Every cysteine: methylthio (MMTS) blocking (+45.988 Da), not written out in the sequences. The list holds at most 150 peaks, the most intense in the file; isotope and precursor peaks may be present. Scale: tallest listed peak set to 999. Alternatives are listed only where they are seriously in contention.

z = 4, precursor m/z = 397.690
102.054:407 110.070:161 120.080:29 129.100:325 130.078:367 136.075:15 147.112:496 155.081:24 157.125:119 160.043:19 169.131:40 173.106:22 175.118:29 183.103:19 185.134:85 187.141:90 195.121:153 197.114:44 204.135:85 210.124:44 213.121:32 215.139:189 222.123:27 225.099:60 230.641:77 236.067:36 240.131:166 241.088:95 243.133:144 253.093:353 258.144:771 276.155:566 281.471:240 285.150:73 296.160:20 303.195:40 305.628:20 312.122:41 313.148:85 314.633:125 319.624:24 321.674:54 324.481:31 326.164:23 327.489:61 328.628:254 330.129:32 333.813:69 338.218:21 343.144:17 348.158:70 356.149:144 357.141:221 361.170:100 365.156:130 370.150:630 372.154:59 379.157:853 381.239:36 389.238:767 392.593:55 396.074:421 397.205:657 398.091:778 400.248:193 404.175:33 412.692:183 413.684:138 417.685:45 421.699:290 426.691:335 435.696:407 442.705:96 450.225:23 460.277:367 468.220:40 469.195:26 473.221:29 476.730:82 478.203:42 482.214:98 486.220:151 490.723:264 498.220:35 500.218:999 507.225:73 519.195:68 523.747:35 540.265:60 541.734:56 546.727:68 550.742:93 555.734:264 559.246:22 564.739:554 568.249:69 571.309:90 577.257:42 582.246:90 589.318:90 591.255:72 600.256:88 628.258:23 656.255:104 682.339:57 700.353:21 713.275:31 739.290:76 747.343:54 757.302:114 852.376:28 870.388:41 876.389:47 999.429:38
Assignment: DHHEHTLEEALEK
Confidence in the match: confident, 99%
Close rivals: -
Mods: none
Chemical formula: C67H102N20O25
Monoisotopic mass: 1586.7325 Da
Explained intensity: 56%
Cleavages seen: 10 of 12
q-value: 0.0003
From protein: F-BAR domain-containing protein (HPBE_LOCUS9834, A0A3P7ZEG5)
Species: Heligmosomoides polygyrus
Precursor neutral mass: 1586.731 Da
Residues the ladder does not order: D1-H2, H3-E4
Peaks accounted for:
  102.054 immonium E
  110.070 immonium H
  147.112 y1
  195.121 y3++
  215.139 internal TL
  225.099 a2
  230.641 y4++
  243.133 internal LE
  253.093 b2
  258.144 y2-H2O
  276.155 y2
  319.624 b5-H2O++
  328.628 b5++
  330.129 internal EEA
  333.813 b8+++
  370.150 b6-H2O++
  379.157 b6++
  389.238 y3
  426.691 b7-H2O++
  435.696 b7++
  460.277 y4
  473.221 internal TLEE
  500.218 b8++
  519.195 b4
  555.734 b9-H2O++
  564.739 b9++
  571.309 y5-H2O
  589.318 y5
  591.255 b10-H2O++
  600.256 b10++
  628.258 a5
  656.255 b5
  700.353 y6-H2O
  739.290 b6-H2O
  757.302 b6
  852.376 b7-H2O
  870.388 b7
  999.429 b8

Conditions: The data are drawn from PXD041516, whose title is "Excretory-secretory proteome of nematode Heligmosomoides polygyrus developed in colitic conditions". organism=Heligmosomoides polygyrus bakeri. Experimental condition: material: excretory-secretory products; time: L4 stage (6 days post infection). Protein cleavage by trypsin. The instrument in this experiment was LTQ Orbitrap Elite.